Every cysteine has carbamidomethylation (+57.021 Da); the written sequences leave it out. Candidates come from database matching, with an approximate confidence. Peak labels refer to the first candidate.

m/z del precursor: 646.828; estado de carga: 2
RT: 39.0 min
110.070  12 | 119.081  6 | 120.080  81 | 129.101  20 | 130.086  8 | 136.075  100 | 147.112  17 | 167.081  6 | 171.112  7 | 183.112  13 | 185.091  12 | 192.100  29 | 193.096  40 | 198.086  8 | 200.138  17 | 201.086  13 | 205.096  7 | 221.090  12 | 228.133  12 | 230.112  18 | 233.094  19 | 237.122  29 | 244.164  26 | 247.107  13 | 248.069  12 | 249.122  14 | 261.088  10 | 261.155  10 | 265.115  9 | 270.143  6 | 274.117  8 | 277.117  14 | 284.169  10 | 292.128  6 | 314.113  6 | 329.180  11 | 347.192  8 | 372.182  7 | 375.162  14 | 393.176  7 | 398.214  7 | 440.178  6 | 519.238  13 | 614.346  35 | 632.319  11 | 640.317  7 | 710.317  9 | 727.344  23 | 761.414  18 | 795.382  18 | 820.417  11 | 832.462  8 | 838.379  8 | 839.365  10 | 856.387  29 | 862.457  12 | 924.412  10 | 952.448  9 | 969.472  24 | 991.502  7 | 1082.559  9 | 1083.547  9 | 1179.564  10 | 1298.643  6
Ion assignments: y1 147.11, y3 347.19, y6 614.35, y7 761.41, y8 862.46, y9 991.50, y11 1179.56, b2 171.11, y1-H2O 129.10, y1-NH3 130.09, y3-H2O 329.18, F immonium 120.08
Peptide candidates:
#1 IGMETFPAVAEK, probability 0.99
Monoisotopic mass: 1291.6482 Da; Cleavages seen: 8 of 11; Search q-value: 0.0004; Protein: Telomerase-binding protein EST1A (SMG6, Q86US8); Protein positions: 907-918; Observed mass: 1291.641 Da

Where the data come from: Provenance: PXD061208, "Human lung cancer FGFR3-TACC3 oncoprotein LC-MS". Source species: Homo sapiens. The digest was prepared with trypsin. MS/MS on Orbitrap Exploris 480, fragmentation by HCD.